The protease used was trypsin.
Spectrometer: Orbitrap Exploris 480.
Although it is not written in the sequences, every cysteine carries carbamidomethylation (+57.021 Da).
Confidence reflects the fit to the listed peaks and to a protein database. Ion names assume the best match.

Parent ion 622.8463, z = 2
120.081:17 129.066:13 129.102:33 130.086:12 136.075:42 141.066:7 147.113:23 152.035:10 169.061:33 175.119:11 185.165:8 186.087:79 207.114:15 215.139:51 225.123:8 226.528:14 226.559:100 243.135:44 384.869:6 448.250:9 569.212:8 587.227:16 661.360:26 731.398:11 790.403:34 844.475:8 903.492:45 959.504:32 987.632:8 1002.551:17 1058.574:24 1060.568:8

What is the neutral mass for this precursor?
From (m/z − 1.00728) × 2 we get 1243.678 Da.

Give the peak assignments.
175.119 y1; 215.139 a2; 225.123 b2-H2O; 243.135 b2; 448.250 y4; 661.360 y6; 790.403 y7; 903.492 y8; 1002.551 y9

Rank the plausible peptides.
ELVLENVSSVR
Match probability: 99%

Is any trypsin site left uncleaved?
Zero missed sites.

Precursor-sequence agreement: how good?
That is an error of +0.7 ppm, since the calculated m/z is 622.8459.